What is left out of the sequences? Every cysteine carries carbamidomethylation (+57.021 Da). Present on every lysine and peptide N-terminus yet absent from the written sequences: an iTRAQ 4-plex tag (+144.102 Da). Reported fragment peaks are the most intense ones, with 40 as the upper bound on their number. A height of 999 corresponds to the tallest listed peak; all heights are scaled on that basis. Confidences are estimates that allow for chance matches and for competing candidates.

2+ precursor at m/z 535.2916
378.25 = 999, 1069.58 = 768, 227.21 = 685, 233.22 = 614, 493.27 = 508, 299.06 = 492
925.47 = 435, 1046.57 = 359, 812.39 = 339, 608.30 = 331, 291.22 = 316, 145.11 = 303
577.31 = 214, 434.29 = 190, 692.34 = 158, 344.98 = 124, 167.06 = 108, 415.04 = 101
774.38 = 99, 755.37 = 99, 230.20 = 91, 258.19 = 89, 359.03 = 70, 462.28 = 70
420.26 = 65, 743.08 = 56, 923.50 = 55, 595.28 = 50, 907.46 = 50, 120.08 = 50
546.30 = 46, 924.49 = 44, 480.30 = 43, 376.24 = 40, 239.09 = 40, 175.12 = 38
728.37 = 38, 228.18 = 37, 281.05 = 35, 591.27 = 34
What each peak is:
- y1 +K, 291.22
- y2 +S, 378.25
- y3 +D, 493.27
- y4 +N[+0.9840], 608.30
- y5 +F, 755.37
- y6 +G, 812.39
- b1 +L, 258.19
- b3 +GF, 462.28
- b4 +N[+0.9840], 577.31
- b5 +D, 692.34
- y4-NH3, 591.27
- a1, 230.20
- a3, 434.29
- p, 1069.58
- Imm-F, 120.08
- cleaved tag, 145.11
Plausible peptides:
  LGFN[+0.9840]DSK | secure
Molecular formula: C42[13C]6H76N10[15N]2O15 | Mass error: -0.8 ppm | Share of listed intensity explained: 55% | Bonds covered: 6 of 6 | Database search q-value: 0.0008 | Protein match: DNA-directed RNA polymerase subunit beta (rpoB, Q5F5R5) | Location: 1251-1257 | Taxon: Neisseria gonorrhoeae | Precursor neutral mass: 1068.569 Da | Order not fixed by the main ion series: none

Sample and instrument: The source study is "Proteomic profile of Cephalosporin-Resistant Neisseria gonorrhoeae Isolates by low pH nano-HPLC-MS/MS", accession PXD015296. Origin (species): Neisseria gonorrhoeae. The study compares the whole-cell proteomes of three extended-spectrum cephalosporin-resistant Neisseria gonorrhoeae clinical isolates with the susceptible reference strain ATCC 49226 to explore resistance mechanisms. All four strains were labelled with iTRAQ 4plex, mixed, and fractionated by high-pH reversed-phase chromatography before low-pH nano-LC-MS/MS. Experimental condition: material: cells; medium: GC agar; time: 20 h growth; extract: whole-cell lysate, tryptic peptides; itraq channels: reference strain ATCC 49226 (114) and three cephalosporin-resistant clinical isolates (115, 116, 117). The proteins underwent trypsin digestion. The mass spectrometer was Q Exactive.